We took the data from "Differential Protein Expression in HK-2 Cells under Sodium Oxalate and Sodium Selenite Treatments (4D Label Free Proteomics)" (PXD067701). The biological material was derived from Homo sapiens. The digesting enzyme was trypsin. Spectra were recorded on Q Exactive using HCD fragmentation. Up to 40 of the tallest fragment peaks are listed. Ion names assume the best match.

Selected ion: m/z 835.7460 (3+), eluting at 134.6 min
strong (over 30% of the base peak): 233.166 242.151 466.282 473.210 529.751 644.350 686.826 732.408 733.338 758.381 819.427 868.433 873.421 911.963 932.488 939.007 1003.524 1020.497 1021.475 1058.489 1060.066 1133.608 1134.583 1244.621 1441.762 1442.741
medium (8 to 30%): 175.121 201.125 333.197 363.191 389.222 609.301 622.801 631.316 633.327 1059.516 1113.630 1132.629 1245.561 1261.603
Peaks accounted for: y2 +WK (333.197), y5 +PVD (644.350), y6 +N (758.381), y7 +D (873.421), y8 +F (1020.497), y10 +QI (1261.603), y10++ (631.316), b6 (733.338), b8++ +PD (473.210), b9 +L (1058.489), b9++ (529.751), b10++ +W (622.801), b11++ +Q (686.826), y10-NH3 (1244.621), y16-NH3++ (1003.524), int. QIF (389.222)
Candidates, best first:
- DTEHLHPDLWQIFDNPVDWK: high
Monoisotopic mass: 2504.1761 Da | Error: +16.0 ppm | Intensity explained: 42% | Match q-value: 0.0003 | Source protein: Multifunctional procollagen lysine hydroxylase and glycosyltransferase LH3 (PLOD3, O60568) | Location: 522-541 | Measured neutral mass: 2504.216 Da | Order not fixed by the main ion series: D1-H6, P7-D8, P16-D18, W19-K20